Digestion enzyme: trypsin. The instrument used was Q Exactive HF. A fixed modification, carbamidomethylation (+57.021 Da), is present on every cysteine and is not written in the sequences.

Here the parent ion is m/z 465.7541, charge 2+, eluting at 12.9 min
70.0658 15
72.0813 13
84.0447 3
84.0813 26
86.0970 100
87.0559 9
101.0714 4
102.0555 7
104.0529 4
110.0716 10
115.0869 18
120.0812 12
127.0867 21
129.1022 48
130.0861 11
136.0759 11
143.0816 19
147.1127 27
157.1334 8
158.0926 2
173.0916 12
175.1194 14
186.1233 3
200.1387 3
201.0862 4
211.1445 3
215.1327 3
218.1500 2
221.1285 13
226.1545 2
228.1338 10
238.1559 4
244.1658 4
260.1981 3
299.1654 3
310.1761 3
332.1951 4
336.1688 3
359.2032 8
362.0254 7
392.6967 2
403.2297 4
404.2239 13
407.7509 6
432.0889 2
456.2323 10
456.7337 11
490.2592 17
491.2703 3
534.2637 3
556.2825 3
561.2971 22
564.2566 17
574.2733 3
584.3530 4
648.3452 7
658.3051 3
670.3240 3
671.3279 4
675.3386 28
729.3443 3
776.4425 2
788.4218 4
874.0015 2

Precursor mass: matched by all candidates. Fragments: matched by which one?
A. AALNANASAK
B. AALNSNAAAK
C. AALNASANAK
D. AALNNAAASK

AALNASANAK, candidate C. Matched b and y fragment ions: 7 for A, 6 for B, 9 for C and 5 for D.

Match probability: 99%
Fragment annotation:
y1: 147.1127
y2: 218.1500
y3: 332.1951
y4: 403.2297
y5: 490.2592
y6: 561.2971
y7: 675.3386
y8: 788.4218
b2: 143.0816
y1-18: 129.1022
y1-17: 130.0861
y2-18: 200.1387
y7-17: 658.3051
b3-18: 238.1559
a2: 115.0869
int. LN: 228.1338
K-17 immonium: 84.0813
L/I immonium: 86.0970
N immonium: 87.0559